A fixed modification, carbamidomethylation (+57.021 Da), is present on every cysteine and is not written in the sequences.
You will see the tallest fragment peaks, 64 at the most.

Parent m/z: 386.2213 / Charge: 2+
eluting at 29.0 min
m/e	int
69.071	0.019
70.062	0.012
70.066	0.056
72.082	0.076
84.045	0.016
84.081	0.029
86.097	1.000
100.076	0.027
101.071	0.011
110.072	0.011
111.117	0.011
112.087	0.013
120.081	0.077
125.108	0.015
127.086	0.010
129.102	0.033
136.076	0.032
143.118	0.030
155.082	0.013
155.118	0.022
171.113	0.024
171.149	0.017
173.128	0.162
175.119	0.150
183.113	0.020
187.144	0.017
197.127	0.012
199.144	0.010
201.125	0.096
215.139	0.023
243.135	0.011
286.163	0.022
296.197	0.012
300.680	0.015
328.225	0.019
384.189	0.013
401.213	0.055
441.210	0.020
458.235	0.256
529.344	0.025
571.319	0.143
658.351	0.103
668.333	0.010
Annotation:
175.119,y1
401.213,y3
458.235,y4
571.319,y5
286.163,y5^2+
658.351,y6
201.125,b2
384.189,y3-NH3
441.210,y4-NH3
183.113,b2-H2O
296.197,b3-H2O
173.128,a2
127.086,internal-GP-CO
143.118,internal-IG-CO
155.082,internal-GP
171.113,internal-IG
70.066,immonium P
84.045,immonium E-H2O
86.097,immonium L/I
112.087,immonium R-NH3
Suggested sequence: LSIGPER (very high)
Calculated mass: 770.4287 Da; Precursor error: -0.8 ppm; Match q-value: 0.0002; Neutral mass: 770.428 Da; Order not shown by the fragments: P5-E6

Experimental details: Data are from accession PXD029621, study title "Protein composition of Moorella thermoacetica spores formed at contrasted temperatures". Sample: Moorella thermoacetica ATCC 39073. enzyme=trypsin. The peptide ions were fragmented by HCD; the mass spectrometer was Exactive Plus.